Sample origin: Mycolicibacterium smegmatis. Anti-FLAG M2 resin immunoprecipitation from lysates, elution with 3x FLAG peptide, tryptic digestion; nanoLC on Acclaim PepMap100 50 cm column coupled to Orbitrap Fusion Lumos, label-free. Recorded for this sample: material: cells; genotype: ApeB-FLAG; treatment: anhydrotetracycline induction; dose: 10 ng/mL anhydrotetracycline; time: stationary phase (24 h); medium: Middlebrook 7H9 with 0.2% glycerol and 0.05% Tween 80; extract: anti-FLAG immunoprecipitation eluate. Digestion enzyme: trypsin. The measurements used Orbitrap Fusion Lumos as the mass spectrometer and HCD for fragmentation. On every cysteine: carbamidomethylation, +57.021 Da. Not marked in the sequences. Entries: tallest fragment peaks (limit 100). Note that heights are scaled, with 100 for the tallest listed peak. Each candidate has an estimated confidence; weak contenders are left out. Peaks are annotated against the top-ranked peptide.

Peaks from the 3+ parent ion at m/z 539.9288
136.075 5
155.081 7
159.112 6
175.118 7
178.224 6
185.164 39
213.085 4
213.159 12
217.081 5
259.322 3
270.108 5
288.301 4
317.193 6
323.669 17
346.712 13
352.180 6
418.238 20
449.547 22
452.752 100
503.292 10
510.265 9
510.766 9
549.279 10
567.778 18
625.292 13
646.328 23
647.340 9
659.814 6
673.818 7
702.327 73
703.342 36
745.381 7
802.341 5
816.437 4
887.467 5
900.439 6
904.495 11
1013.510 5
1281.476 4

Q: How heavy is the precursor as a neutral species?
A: A neutral mass of 1616.765 Da follows from (m/z − 1.00728) × 3.

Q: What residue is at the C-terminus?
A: It is arginine (R).

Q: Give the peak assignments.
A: y1 175.118; y3 317.193; y4 418.238; y5 549.279; y6 646.328; y6 2+ 323.669; y7 2+ 352.180; y8 816.437; y13 2+ 659.814; b8 802.341

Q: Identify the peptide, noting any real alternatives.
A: ADLPCGSTIGPMTAAR (99%)